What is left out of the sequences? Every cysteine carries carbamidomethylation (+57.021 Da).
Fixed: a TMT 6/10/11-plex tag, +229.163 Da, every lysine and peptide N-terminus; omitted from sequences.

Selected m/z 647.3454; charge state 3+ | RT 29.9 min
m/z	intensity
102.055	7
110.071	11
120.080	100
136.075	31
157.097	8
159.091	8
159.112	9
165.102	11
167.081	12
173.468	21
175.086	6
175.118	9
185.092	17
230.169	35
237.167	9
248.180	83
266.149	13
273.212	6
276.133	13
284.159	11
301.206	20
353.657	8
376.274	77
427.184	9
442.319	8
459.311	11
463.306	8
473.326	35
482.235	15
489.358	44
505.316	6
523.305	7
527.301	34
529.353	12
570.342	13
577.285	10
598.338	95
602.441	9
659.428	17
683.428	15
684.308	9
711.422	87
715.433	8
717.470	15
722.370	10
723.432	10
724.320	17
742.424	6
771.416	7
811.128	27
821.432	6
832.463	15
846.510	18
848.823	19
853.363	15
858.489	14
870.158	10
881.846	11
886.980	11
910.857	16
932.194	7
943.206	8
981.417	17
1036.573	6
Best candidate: DMTM[+15.9949]EQLEDLIK
Probability correct: 80%
Competing matches: DM[+15.9949]TMEQLEDLIK (5%)
Source protein: Presequence protease, mitochondrial (CTHT_0066280, G0SGG8); Protein's organism: Chaetomium thermophilum; Observed mass: 1939.014 Da
Ions assigned under the best match: 376.274 = y1 | 489.358 = y2 | 230.169 = whole tag | 846.510 = y5 | 981.417 = b6 | 724.320 = b4 | 853.363 = b5 | 717.470 = y4 | 577.285 = b3 | 602.441 = y3 | 102.055 = E immonium

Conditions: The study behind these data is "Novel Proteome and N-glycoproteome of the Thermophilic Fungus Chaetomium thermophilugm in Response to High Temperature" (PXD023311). This one is from Thermochaetoides thermophila. Conditions of this sample: strain: CGMCC 3.17990; material: mycelium; medium: CCM medium; time: 3 days growth; temperature: 30, 50 and 55 °C mixed in one TMT set; fraction: 7. Digestion: trypsin. Instrument: Q Exactive Plus (fragmentation by HCD).